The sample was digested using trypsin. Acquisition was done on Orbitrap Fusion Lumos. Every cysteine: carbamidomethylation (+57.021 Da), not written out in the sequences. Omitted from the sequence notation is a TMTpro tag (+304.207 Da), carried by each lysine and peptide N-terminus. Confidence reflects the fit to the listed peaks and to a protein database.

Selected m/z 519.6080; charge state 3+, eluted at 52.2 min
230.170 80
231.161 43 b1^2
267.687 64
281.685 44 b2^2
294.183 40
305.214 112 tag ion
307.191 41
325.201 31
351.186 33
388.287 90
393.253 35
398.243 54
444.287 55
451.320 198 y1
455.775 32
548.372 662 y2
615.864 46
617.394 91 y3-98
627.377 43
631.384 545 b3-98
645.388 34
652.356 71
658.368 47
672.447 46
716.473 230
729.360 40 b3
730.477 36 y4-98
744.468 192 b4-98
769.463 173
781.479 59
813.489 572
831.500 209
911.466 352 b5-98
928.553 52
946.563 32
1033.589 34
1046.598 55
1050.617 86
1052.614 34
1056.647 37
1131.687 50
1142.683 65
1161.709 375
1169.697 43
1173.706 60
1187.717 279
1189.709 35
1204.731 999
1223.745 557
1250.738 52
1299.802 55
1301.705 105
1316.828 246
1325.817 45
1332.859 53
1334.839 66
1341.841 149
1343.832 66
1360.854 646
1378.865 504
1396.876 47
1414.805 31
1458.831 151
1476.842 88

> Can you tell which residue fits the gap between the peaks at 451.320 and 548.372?
They sit 97.052 apart, and that matches proline (P) (residue mass 97.053).

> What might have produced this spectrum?
RTS[Phospho]IS[Phospho]PK (prob. 90%); or RT[Phospho]SIS[Phospho]PK (prob. 5%)
These differ only in where the modification sits.

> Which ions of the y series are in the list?
y1 and y2.

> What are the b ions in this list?
b1, b2 and b3.